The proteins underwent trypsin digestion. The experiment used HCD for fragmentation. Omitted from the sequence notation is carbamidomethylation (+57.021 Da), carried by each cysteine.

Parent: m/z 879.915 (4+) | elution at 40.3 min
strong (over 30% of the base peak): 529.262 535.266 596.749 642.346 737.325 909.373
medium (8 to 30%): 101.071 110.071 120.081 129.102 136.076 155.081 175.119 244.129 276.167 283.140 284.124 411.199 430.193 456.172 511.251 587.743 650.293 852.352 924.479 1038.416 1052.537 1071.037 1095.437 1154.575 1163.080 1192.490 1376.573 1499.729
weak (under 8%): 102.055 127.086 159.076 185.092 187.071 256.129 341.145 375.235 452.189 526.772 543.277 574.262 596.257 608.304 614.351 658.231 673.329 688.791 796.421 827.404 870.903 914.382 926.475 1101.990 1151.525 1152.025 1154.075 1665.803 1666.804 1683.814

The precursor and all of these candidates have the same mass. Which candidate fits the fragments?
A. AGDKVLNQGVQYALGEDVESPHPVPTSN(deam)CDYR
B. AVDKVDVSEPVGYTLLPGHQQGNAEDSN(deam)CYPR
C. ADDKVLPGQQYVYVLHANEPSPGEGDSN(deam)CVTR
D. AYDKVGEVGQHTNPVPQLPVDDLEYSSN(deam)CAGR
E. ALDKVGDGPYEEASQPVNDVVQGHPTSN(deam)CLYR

Select C (ADDKVLPGQQYVYVLHANEPSPGEGDSN(deam)CVTR). b and y ions with a match: 2 for A, 1 for B, 29 for C, 1 for D and 3 for E.

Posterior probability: 99%
Peak assignments:
101.071,imm(Q)
102.055,imm(E)
110.071,imm(H)
127.086,internal-PG-28
136.076,imm(Y)
155.081,internal-PG
159.076,a2
175.119,y1
185.092,internal-PS
187.071,b2
244.129,internal-DK
256.129,b5-18^2
276.167,y2
283.140,internal-PGQ
284.124,internal-PGE
341.145,internal-NEP
375.235,y3
411.199,internal-PGQQ
430.193,b4
452.189,internal-HANE
456.172,internal-PGEGD
511.251,b5-18
526.772,b10^2
529.262,b5
535.266,y4
574.262,internal-PGQQY
587.743,y11-18^2
596.749,y11^2
608.304,b11^2
614.351,a6
642.346,b6
650.293,y5
673.329,internal-PGQQYV
688.791,y13^2
737.325,y6
796.421,b8
852.352,y7
909.373,y8
914.382,y17^2
924.479,b9
1038.416,y9
1052.537,b10
1071.037,b19^2
1095.437,y10
1101.990,y20^2
1151.525,y21^2
1152.025,y21^2 M+1
1154.075,b21-18^2
1154.575,b21-17^2
1163.080,b21^2
1192.490,y11
1376.573,y13
1665.803,y30^2